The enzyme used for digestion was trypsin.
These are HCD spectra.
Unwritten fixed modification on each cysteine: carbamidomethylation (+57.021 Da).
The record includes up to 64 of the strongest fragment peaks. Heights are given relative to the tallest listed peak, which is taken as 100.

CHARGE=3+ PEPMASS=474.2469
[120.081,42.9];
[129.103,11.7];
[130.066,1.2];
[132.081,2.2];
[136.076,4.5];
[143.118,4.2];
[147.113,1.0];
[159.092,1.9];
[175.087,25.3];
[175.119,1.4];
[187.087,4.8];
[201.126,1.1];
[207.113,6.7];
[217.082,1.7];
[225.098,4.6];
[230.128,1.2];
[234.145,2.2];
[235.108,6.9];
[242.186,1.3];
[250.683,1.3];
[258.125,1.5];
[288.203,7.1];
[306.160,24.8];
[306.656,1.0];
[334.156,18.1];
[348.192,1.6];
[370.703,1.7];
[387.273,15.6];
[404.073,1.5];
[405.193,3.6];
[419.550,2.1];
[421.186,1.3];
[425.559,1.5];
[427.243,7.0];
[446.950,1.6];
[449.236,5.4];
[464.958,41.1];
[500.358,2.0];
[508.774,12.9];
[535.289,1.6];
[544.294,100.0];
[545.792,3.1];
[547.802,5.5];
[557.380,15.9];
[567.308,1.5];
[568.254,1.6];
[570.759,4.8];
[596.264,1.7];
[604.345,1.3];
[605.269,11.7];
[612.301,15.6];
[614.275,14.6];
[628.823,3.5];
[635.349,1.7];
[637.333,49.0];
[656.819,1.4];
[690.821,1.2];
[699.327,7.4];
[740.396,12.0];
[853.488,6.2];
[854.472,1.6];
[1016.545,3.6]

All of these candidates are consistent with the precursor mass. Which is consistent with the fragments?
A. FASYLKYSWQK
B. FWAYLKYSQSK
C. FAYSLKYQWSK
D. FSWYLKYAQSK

Choice B (FWAYLKYSQSK).

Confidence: 99%
Peaks accounted for: y1 at 147.113 | y2 at 234.145 | y4 at 449.236 | y5 at 612.301 | y5++ at 306.656 | y6 at 740.396 | y6++ at 370.703 | y7 at 853.488 | y7++ at 427.243 | y8 at 1016.545 | y8++ at 508.774 | y9++ at 544.294 | y10++ at 637.333 | b2 at 334.156 | b3 at 405.193 | b4 at 568.254 | y1-H2O at 129.103 | y9-H2O++ at 535.289 | y10-NH3++ at 628.823 | a2 at 306.160 | internal AY-CO at 207.113 | internal WA-CO at 230.128 | internal AY at 235.108 | internal LK at 242.186 | internal WA at 258.125 | internal AYL at 348.192 | internal WAY at 421.186 | immonium F at 120.081 | immonium Y at 136.076 | immonium W at 159.092